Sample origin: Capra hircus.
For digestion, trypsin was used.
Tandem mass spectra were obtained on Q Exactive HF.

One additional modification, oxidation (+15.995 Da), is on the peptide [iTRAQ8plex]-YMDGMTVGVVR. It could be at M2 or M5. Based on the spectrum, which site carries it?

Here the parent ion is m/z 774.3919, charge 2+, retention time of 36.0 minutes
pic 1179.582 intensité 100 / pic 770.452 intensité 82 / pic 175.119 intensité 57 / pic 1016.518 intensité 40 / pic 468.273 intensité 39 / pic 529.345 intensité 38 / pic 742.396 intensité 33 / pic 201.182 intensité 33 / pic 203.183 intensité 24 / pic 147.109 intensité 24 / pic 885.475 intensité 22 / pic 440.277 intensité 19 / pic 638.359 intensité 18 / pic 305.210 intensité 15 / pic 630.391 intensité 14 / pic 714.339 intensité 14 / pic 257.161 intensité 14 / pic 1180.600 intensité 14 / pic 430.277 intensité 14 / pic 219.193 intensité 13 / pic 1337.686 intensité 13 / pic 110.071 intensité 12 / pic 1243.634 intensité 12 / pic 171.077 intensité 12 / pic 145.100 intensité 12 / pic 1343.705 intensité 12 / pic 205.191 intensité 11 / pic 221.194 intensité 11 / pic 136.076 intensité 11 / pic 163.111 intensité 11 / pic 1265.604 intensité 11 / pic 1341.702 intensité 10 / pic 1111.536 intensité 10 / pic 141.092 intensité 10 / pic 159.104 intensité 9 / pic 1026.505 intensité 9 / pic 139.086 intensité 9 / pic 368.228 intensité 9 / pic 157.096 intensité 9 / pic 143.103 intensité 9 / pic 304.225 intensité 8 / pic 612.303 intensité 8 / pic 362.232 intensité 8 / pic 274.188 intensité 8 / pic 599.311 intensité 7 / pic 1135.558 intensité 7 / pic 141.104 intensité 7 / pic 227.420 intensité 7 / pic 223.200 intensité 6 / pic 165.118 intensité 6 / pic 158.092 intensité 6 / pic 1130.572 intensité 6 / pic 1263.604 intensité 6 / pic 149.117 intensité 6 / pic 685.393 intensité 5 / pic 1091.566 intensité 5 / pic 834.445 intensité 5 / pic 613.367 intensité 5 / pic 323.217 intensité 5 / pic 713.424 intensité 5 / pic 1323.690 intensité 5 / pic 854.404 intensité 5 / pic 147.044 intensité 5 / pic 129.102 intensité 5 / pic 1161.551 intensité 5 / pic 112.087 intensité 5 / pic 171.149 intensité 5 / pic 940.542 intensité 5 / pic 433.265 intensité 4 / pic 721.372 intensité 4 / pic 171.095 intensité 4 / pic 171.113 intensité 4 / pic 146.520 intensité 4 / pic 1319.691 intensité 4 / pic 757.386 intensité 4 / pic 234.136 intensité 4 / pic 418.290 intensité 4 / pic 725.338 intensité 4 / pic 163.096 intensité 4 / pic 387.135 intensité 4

Putting the modification on M5 matches b2 at 599.311, b3 at 714.339 and y8 at 834.445; putting it on M2 does not. The residue carrying it is M5: [iTRAQ8plex]-YMDGM[Oxidation]TVGVVR.

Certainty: 99%
Matched peaks: {"y1": 175.119, "y2": 274.188, "y4": 430.277, "y5": 529.345, "y6": 630.391, "y8": 834.445, "b1": 468.273, "b2": 599.311, "b3": 714.339, "y1-17": 158.092, "y2-17": 257.161, "y6-17": 613.367, "y7-64": 713.424, "y8-64": 770.452, "y9-64": 885.475, "y10-64": 1016.518, "b5-64": 854.404, "b8-64": 1111.536, "a1": 440.277, "precursor-64(2+)": 742.396, "imm(R-17)": 112.087, "imm(Y)": 136.076, "whole tag": 305.210}